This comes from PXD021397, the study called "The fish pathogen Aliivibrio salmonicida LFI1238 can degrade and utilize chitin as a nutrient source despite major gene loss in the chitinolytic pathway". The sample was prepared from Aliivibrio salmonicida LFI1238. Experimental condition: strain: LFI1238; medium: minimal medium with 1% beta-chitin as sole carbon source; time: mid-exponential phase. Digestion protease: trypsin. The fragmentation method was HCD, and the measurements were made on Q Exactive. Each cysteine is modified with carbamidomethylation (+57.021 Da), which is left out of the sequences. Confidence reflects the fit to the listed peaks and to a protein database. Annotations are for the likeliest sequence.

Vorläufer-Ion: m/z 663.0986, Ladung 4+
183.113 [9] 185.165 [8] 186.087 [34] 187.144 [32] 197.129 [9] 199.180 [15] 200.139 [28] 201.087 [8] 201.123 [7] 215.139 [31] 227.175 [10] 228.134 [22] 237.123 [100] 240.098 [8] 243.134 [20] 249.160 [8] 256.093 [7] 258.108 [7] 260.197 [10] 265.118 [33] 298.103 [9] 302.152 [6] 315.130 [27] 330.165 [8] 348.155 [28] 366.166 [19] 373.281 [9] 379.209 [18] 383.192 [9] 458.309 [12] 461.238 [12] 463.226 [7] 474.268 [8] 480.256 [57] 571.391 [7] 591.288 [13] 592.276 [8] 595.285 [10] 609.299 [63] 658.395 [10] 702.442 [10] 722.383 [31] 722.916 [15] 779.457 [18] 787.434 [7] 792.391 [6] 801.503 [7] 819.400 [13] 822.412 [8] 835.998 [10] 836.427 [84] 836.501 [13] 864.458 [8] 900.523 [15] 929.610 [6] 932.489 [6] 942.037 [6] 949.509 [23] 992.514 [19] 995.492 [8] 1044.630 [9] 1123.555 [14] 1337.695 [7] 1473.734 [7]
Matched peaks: 183.113 -> internal-SL-H2O, 187.144 -> internal-TI-CO, 197.129 -> internal-TI-H2O, 200.139 -> internal-VQ-CO, 201.123 -> internal-SL, 215.139 -> internal-TI, 228.134 -> internal-VQ, 237.123 -> a2, 240.098 -> internal-EQ-H2O, 243.134 -> internal-LE, 258.108 -> internal-EQ, 265.118 -> b2, 302.152 -> internal-IMG, 330.165 -> internal-SLE, 348.155 -> b3-H2O, 366.166 -> b3, 379.209 -> y3, 461.238 -> b4-H2O, 463.226 -> y4-NH3, 480.256 -> y4, 591.288 -> y5-H2O, 592.276 -> b5-H2O, 609.299 -> y5, 722.383 -> y6, 792.391 -> b14-H2O++, 819.400 -> y7-NH3, 836.427 -> y7, 932.489 -> y8-NH3, 949.509 -> y8, 1473.734 -> b13
Potential peptides:
1. TYTIMGLVQHSLEQVINIETGFR | highly likely
Precursor neutral mass: 2648.365 Da